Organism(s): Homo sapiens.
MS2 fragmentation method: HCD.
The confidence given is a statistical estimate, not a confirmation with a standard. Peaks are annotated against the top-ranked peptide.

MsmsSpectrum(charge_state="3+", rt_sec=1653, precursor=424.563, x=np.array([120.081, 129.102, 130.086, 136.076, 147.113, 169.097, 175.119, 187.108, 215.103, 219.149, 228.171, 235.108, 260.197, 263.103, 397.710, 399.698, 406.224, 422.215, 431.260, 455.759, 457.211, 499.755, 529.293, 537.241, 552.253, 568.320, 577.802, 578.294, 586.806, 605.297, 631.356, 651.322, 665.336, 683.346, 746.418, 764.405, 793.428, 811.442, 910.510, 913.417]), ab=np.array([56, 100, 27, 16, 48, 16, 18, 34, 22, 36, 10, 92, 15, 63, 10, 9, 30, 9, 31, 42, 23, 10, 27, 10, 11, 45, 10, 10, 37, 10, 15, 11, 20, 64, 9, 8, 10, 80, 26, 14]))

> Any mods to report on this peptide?
No.

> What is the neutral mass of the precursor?
1270.667 Da = 3 × (m/z − 1.00728).

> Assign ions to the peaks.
[(120.081, "F immonium"), (129.102, "y1-H2O+"), (130.086, "y1-NH3+"), (147.113, "y1+"), (187.108, "a2+"), (215.103, "b2+"), (228.171, "internal VK"), (235.108, "internal DF-CO"), (260.197, "y2+"), (263.103, "internal DF"), (397.710, "y7-NH3++"), (406.224, "y7++"), (422.215, "internal HGNI"), (431.260, "y4+"), (455.759, "y8++"), (529.293, "y9++"), (568.320, "y5+"), (577.802, "y10-H2O++"), (578.294, "y10-NH3++"), (586.806, "y10++"), (665.336, "y6-H2O+"), (683.346, "y6+"), (793.428, "y7-H2O+"), (811.442, "y7+"), (910.510, "y8+")]

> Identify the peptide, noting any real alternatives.
VDFVKDHGNIK
Confidence: very strong

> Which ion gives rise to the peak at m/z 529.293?
The peak at m/z 529.293 comes from y9++, that is, the last 9 residues (FVKDHGNIK), charge 2+.

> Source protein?
Carboxypeptidase A1 (CPA1, P15085), residues 290 to 300.